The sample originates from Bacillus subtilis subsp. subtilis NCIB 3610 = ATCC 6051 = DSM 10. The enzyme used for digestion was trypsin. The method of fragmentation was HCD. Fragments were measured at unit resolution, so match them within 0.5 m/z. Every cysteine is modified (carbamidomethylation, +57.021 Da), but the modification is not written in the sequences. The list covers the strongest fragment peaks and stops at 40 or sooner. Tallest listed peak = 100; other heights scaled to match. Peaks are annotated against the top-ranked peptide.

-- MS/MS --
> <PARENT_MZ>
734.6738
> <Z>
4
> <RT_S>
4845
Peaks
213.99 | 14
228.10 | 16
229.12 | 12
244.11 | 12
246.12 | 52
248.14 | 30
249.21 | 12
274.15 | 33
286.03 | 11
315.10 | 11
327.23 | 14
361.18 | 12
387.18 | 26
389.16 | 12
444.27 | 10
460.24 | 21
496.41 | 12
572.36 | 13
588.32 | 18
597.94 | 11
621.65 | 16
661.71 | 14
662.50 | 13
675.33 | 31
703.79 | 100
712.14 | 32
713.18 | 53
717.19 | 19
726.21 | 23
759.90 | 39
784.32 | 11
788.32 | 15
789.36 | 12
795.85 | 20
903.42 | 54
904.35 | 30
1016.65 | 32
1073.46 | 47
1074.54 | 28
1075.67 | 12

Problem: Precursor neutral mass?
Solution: 2934.666 Da, i.e. (m/z − 1.00728) × 4.

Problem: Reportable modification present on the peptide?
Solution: None to report.

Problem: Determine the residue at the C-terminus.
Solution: Lysine, symbol K.

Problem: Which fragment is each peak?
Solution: 248.14: y2 | 361.18: y3 | 460.24: y4 | 588.32: y5 | 675.33: y6 | 788.32: y7 | 903.42: y8 | 1016.65: y9 | 1073.46: y10 | 274.15: b2 | 387.18: b3 | 784.32: b7 | 597.94: b11 2+ | 712.14: b13 2+ | 759.90: b14-H2O 2+ | 246.12: a2 | 703.79: b13-H2O 2+ or b13-NH3 2+ | 904.35: y8 13C

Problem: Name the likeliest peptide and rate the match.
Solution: CLLAGIRPEIAQTIVNLGIDLSQVITK
Confidence: 0.99